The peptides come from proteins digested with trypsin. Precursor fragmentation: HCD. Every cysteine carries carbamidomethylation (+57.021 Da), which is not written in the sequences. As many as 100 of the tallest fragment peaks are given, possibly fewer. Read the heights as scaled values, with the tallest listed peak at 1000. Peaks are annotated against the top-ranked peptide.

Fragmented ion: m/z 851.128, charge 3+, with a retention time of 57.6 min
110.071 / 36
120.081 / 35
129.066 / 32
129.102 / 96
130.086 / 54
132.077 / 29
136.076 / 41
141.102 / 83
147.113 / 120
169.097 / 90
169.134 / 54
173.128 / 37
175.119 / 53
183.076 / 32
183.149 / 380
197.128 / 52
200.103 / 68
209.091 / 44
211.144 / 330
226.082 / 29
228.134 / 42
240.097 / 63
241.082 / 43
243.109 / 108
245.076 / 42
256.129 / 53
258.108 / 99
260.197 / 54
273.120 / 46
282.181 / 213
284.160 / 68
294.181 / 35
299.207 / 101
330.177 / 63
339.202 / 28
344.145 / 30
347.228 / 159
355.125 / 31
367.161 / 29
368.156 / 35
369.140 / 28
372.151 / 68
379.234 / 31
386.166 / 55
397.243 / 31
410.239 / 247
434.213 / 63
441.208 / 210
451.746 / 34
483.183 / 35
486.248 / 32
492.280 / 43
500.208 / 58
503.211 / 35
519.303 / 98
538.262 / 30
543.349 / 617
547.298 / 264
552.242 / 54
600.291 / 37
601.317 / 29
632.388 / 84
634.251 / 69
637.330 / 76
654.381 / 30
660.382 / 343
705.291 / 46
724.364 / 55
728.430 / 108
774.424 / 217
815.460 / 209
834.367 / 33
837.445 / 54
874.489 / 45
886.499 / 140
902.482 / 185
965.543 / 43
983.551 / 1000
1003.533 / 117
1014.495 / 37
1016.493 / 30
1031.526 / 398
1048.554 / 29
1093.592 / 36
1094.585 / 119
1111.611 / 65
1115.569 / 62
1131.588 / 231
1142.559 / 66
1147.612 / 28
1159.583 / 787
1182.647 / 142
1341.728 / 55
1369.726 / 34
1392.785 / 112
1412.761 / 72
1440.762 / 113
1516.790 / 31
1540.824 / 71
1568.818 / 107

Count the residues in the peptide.
23 amino acid residues.

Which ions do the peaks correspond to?
y_1-18 (129.102), y_1-17 (130.086), imm Y (136.076), int. PA-28 (141.102), y_1 (147.113), int. PA (169.097), int. PV-28 (169.134), int. PL-28 (183.149), int. PV (197.128), int. AQ (200.103), int. PL (211.144), int. NI (228.134), int. QE-18 (240.097), int. NQ (243.109), int. PAS (256.129), int. QE (258.108), y_2 (260.197), int. SGQ (273.120), int. PLA (282.181), int. PVS (284.160), int. QPL (339.202), y_3 (347.228), int. QEQ-18 (368.156), int. NQE (372.151), int. QEQ (386.166), int. PVSL (397.243), int. QPLA (410.239), b_3 (434.213), int. PASGQ (441.208), b_7^2 (451.746), y_10^2 (492.280), int. NQEQ (500.208), a_4 (519.303), int. PASGQP (538.262), y_5 (543.349), b_4 (547.298), a_5 (632.388), y_6-17 (654.381), b_5 (660.382), y_7 (728.430), b_6 (774.424), y_8 (815.460), a_7 (874.489), y_9 (886.499), b_7 (902.482), y_10-18 (965.543), y_10 (983.551), a_8 (1003.533), b_8-17 (1014.495), b_8 (1031.526), y_11-18 (1093.592), y_11-17 (1094.585), y_11 (1111.611), a_9 (1131.588), b_9-17 (1142.559), b_9 (1159.583), y_12 (1182.647), a_11 (1341.728), b_11 (1369.726), y_14 (1392.785), a_12 (1412.761), b_12 (1440.762), a_13 (1540.824), b_13 (1568.818)

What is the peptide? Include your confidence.
  RYNILNQEQPLAQPASGQPVSLK [0.99]

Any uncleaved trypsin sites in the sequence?
Yes: after R1 (1 in all).

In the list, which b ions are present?
b3, b4, b5, b6, b7, b8, b9, b11, b12 and b13.

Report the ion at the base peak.
m/z 983.551 is assigned as y_10, that is, the last 10 residues (PASGQPVSLK), charge 1+.

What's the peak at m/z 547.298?
The annotation at m/z 547.298 is b_4, which stands for the first 4 residues (RYNI), charge 1+.